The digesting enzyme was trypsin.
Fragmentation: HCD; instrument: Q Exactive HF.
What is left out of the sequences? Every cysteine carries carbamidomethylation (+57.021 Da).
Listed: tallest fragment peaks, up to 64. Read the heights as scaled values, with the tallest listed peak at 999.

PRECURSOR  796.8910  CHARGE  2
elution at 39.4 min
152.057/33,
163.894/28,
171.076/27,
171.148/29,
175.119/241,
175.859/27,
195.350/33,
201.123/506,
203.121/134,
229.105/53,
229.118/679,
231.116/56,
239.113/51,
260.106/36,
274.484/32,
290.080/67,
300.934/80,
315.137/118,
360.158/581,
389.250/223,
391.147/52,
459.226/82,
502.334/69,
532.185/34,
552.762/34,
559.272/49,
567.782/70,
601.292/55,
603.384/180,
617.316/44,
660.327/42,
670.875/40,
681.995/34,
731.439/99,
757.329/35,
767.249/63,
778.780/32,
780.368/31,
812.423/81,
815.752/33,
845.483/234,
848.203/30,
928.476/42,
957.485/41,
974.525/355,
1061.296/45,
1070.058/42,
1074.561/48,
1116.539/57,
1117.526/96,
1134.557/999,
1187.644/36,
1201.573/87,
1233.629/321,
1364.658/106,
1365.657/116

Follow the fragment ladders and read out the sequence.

Precursor m/z 796.8910, charge 2+, neutral mass 1591.767 Da.

y series (read from the C-terminus; start 19.018, water plus a proton):
y1 175.119: +156.101 = R
y 389.250: +214.131 = perhaps L/I + T (order unknown)
y 502.334: +113.084 = L/I
y 603.384: +101.050 = T
y 731.439: +128.055 = Q
y 845.483: +114.044 = N
y 974.525: +129.042 = E
y 1134.557: +160.032 = C(+57.02)
y 1233.629: +99.072 = V
y 1364.658: +131.029 = M
Last y ion to MH+: 228.12 = perhaps D + L/I, or E + V (order unknown)

b series | from N-terminus | start H+ (1.007):
b2 229.118: +228.111 = perhaps D + L/I, or E + V, or M + P (order unknown)
b3 360.158: +131.040 = M
b4 459.226: +99.068 = V

Together the steps give <228.111>MVCENQTL<214.131>R, with each open stretch written as its mass. L stands for leucine or isoleucine, which have the same mass.

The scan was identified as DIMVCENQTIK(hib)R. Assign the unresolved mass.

228.111 Da is DI, whose residues add up to 228.111.
214.131 Da is K(hib), whose residues add up to 214.132.
The whole peptide comes to 1591.770 Da, against 1591.767 measured.

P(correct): 0.90
Ion assignments: 175.119 = y1, 389.250 = y2, 502.334 = y3, 603.384 = y4, 731.439 = y5, 845.483 = y6, 974.525 = y7, 1134.557 = y8, 567.782 = y8++, 1233.629 = y9, 617.316 = y9++, 1364.658 = y10, 229.118 = b2, 360.158 = b3, 459.226 = b4, 1116.539 = y8-H2O, 1117.526 = y8-NH3, 559.272 = y8-NH3++, 201.123 = a2, 203.121 = int MV-CO, 231.116 = int MV, 260.106 = int VC, 290.080 = int CE, 391.147 = int MVC, 532.185 = int CENQ, 1365.657 = y10 isotope